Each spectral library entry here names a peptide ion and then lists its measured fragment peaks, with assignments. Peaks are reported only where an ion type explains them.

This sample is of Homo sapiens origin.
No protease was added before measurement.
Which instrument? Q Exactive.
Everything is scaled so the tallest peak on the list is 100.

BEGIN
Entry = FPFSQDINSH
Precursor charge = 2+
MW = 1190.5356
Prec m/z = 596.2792
| n | Product m/z | Abund | annotation |
| ---: | ---: | ---: | ---: |
| 1 | 1044.47 | 97 | y9+ |
| 2 | 1027.45 | 3 | y9-NH3+ |
| 3 | 1026.46 | 23 | y9-H2O+ |
| 4 | 947.42 | 94 | y8+ |
| 5 | 930.40 | 15 | y8-NH3+ |
| 6 | 929.41 | 10 | y8-H2O+ |
| 7 | 835.39 | 2 | b7+ |
| 8 | 800.35 | 100 | y7+ |
| 9 | 783.33 | 15 | y7-NH3+ |
| 10 | 782.35 | 7 | y7-H2O+ |
| 11 | 722.32 | 11 | b6+ |
| 12 | 713.32 | 11 | y6+ |
| 13 | 696.29 | 13 | y6-NH3+ |
| 14 | 695.31 | 4 | y6-H2O+ |
| 15 | 585.26 | 25 | y5+ |
| 16 | 575.25 | 13 | internal PFSQD |
| 17 | 568.24 | 3 | y5-NH3+ |
| 18 | 479.23 | 4 | b4+ |
| 19 | 478.19 | 4 | internal FSQD |
| 20 | 470.24 | 16 | y4+ |
| 21 | 460.22 | 4 | internal PFSQ |
| 22 | 392.20 | 5 | b3+ |
| 23 | 357.15 | 25 | y3+ |
| 24 | 332.16 | 7 | internal PFS |
| 25 | 331.12 | 4 | internal SQD |
| 26 | 314.15 | 2 | internal PFS-H2O |
| 27 | 245.13 | 48 | b2+ |
| 28 | 243.11 | 18 | y2+ |
| 29 | 235.11 | 3 | internal FS |
| 30 | 225.10 | 6 | y2-H2O+ |
| 31 | 217.13 | 67 | a2+ |
| 32 | 207.11 | 3 | internal FS-CO |
| 33 | 156.08 | 36 | y1+ |
END
Match confidence: almost certain

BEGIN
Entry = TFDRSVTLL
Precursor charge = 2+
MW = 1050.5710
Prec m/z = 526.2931
| n | Product m/z | Abund | annotation |
| ---: | ---: | ---: | ---: |
| 1 | 950.54 | 6 | y8+ |
| 2 | 920.48 | 51 | b8+ |
| 3 | 902.48 | 9 | b8-H2O+ |
| 4 | 892.49 | 42 | a8+ |
| 5 | 807.40 | 100 | b7+ |
| 6 | 803.46 | 26 | y7+ |
| 7 | 789.39 | 81 | b7-H2O+ |
| 8 | 779.40 | 18 | a7+ |
| 9 | 706.35 | 25 | b6+ |
| 10 | 688.43 | 1 | y6+ |
| 11 | 688.34 | 7 | b6-H2O+ |
| 12 | 678.36 | 22 | a6+ |
| 13 | 607.28 | 6 | b5+ |
| 14 | 520.25 | 3 | b4+ |
| 15 | 353.68 | 2 | b6++ |
| 16 | 344.67 | 2 | b6-H2O++ |
| 17 | 249.12 | 4 | b2+ |
| 18 | 245.19 | 14 | y2+ |
| 19 | 221.13 | 18 | a2+ |
| 20 | 215.14 | 7 | internal TL |
| 21 | 187.14 | 9 | internal TL-CO |
| 22 | 132.10 | 20 | y1+ |
END
Match confidence: almost certain

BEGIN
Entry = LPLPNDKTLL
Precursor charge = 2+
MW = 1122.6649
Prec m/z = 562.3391
| n | Product m/z | Abund | annotation |
| ---: | ---: | ---: | ---: |
| 1 | 992.59 | 3 | b9+ |
| 2 | 913.55 | 25 | y8+ |
| 3 | 879.50 | 10 | b8+ |
| 4 | 861.48 | 4 | b8-H2O+ |
| 5 | 800.45 | 100 | y7+ |
| 6 | 783.43 | 4 | y7-NH3+ |
| 7 | 782.44 | 7 | y7-H2O+ |
| 8 | 778.44 | 5 | b7+ |
| 9 | 703.40 | 3 | y6+ |
| 10 | 669.36 | 19 | internal PNDKTL |
| 11 | 650.34 | 5 | b6+ |
| 12 | 556.27 | 5 | internal PNDKT |
| 13 | 496.80 | 4 | b9++ |
| 14 | 487.79 | 3 | b9-H2O++ |
| 15 | 457.27 | 5 | y8++ |
| 16 | 455.22 | 11 | internal PNDK |
| 17 | 440.26 | 6 | b8++ |
| 18 | 358.17 | 3 | internal NDK |
| 19 | 327.13 | 5 | internal PND |
| 20 | 324.23 | 7 | b3+ |
| 21 | 245.19 | 7 | y2+ |
| 22 | 215.14 | 3 | internal TL |
| 23 | 211.14 | 42 | b2+ |
| 24 | 187.14 | 3 | internal TL-CO |
| 25 | 183.15 | 31 | a2+ |
| 26 | 132.10 | 14 | y1+ |
END
Match confidence: almost certain

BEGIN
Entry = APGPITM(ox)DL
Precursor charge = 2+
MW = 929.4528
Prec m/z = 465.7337
| n | Product m/z | Abund | annotation |
| ---: | ---: | ---: | ---: |
| 1 | 799.36 | 100 | b8+ |
| 2 | 795.43 | 31 | y8-CH4SO+ |
| 3 | 781.35 | 5 | b8-H2O+ |
| 4 | 735.37 | 55 | b8-CH4SO+ |
| 5 | 698.37 | 13 | y7-CH4SO+ |
| 6 | 684.34 | 26 | b7+ |
| 7 | 666.33 | 38 | b7-H2O+ |
| 8 | 656.35 | 5 | a7+ |
| 9 | 641.35 | 4 | y6-CH4SO+ |
| 10 | 620.34 | 8 | b7-CH4SO+ |
| 11 | 574.25 | 11 | internal PITM(ox)D |
| 12 | 537.30 | 16 | b6+ |
| 13 | 519.29 | 47 | b6-H2O+ |
| 14 | 495.21 | 10 | y4+ |
| 15 | 477.20 | 4 | y4-H2O+ |
| 16 | 436.26 | 44 | b5+ |
| 17 | 431.21 | 5 | y4-CH4SO+ |
| 18 | 408.26 | 28 | a5+ |
| 19 | 394.16 | 8 | y3+ |
| 20 | 376.15 | 3 | y3-H2O+ |
| 21 | 365.22 | 32 | internal PGPI |
| 22 | 364.12 | 33 | internal TM(ox)D |
| 23 | 346.11 | 3 | internal TM(ox)D-H2O |
| 24 | 268.17 | 4 | internal GPI |
| 25 | 263.07 | 13 | internal M(ox)D |
| 26 | 252.13 | 4 | internal PGP |
| 27 | 249.09 | 17 | internal TM(ox) |
| 28 | 247.13 | 29 | y2+ |
| 29 | 231.08 | 3 | internal TM(ox)-H2O |
| 30 | 229.12 | 6 | y2-H2O+ |
| 31 | 226.12 | 5 | b3+ |
| 32 | 211.14 | 3 | internal PI |
| 33 | 183.15 | 7 | internal PI-CO |
| 34 | 169.10 | 15 | b2+ |
| 35 | 155.08 | 10 | internal PG |
| 36 | 141.10 | 16 | a2+ |
| 37 | 132.10 | 30 | y1+ |
| 38 | 127.09 | 4 | internal PG-CO |
END
Match confidence: almost certain

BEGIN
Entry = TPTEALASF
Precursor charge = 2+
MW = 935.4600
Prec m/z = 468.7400
| n | Product m/z | Abund | annotation |
| ---: | ---: | ---: | ---: |
| 1 | 817.41 | 8 | y8-H2O+ |
| 2 | 753.38 | 4 | b8-H2O+ |
| 3 | 720.36 | 4 | y7-H2O+ |
| 4 | 684.36 | 12 | b7+ |
| 5 | 666.34 | 16 | b7-H2O+ |
| 6 | 613.32 | 30 | b6+ |
| 7 | 595.31 | 23 | b6-H2O+ |
| 8 | 585.33 | 15 | a6+ |
| 9 | 583.31 | 6 | internal PTEALA |
| 10 | 512.27 | 12 | internal PTEAL |
| 11 | 500.23 | 38 | b5+ |
| 12 | 482.23 | 16 | b5-H2O+ |
| 13 | 429.20 | 13 | b4+ |
| 14 | 411.19 | 6 | b4-H2O+ |
| 15 | 399.19 | 26 | internal PTEA |
| 16 | 328.15 | 13 | internal PTE |
| 17 | 310.14 | 7 | internal PTE-H2O |
| 18 | 306.14 | 9 | y3-H2O+ |
| 19 | 302.13 | 9 | internal TEA |
| 20 | 282.15 | 4 | b3-H2O+ |
| 21 | 253.12 | 53 | y2+ |
| 22 | 235.11 | 14 | y2-H2O+ |
| 23 | 199.11 | 12 | b2+ |
| 24 | 181.10 | 4 | b2-H2O+ |
| 25 | 171.11 | 9 | a2+ |
| 26 | 166.09 | 100 | y1+ |
END
Match confidence: almost certain

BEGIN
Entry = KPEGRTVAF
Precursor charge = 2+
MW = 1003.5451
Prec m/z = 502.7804
| n | Product m/z | Abund | annotation |
| ---: | ---: | ---: | ---: |
| 1 | 1004.55 | 61 | precursor+ |
| 2 | 876.46 | 100 | y8+ |
| 3 | 858.45 | 3 | y8-H2O+ |
| 4 | 839.47 | 6 | b8+ |
| 5 | 822.44 | 2 | b8-NH3+ |
| 6 | 779.40 | 15 | y7+ |
| 7 | 768.43 | 2 | b7+ |
| 8 | 650.36 | 10 | y6+ |
| 9 | 640.34 | 2 | internal PEGRTV |
| 10 | 493.77 | 3 | precursor-H2O++ |
| 11 | 237.12 | 1 | y2+ |
| 12 | 226.15 | 2 | b2+ |
| 13 | 166.09 | 3 | y1+ |
END
Match confidence: almost certain